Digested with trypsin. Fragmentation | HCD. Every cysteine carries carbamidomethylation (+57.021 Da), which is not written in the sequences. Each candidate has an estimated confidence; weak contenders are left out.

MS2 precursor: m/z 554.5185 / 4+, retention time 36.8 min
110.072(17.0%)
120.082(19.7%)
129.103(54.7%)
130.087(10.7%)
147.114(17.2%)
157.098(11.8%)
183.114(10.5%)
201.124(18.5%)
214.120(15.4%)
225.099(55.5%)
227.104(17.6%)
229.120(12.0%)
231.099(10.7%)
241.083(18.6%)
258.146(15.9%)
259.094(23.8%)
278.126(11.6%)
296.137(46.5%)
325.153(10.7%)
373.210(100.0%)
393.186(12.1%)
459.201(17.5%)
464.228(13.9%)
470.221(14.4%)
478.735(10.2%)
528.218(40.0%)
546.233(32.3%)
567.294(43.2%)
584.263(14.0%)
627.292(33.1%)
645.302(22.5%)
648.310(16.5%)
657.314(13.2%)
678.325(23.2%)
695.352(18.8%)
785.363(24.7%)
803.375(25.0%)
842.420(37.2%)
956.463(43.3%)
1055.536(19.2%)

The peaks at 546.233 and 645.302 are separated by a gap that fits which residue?
For a gap of 99.069, the match is valine (V), with residue mass 99.068.

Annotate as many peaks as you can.
147.114 = y1 +K, 373.210 = y3 +PE, 567.294 = y5 +GH, 695.352 = y6 +Q, 842.420 = y7 +F, 956.463 = y8 +N, 478.735 = y8^2+, 1055.536 = y9 +V, 657.314 = y11^2+ +EE, 225.099 = b2 +SH, 296.137 = b3 +A, 459.201 = b4 +Y, 546.233 = b5 +S, 645.302 = b6 +V, 803.375 = b8 +TG, 129.103 = y1-18, 130.087 = y1-17, 258.146 = y2-18, 678.325 = y6-17, 470.221 = y8-17^2+, 648.310 = y11-18^2+, 278.126 = b3-18, 528.218 = b5-18, 627.292 = b6-18, 785.363 = b8-18, 393.186 = b8-18^2+, 157.098 = int GV, 183.114 = int VT-18, 201.124 = int VT, 214.120 = int VN, 227.104 = int PE, 229.120 = int VE, 231.099 = int EE-28, 241.083 = int EE-18, 259.094 = int EE, 110.072 = H immonium, 120.082 = F immonium

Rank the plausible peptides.
SHAYSVTGVEEVNFQGHPEK - 99%

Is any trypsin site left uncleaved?
Zero.

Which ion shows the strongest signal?
The peak at m/z 373.210 is the ion y3, which here means the last 3 residues (PEK), charge 1+.

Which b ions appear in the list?
b2, b3, b4, b5, b6 and b8.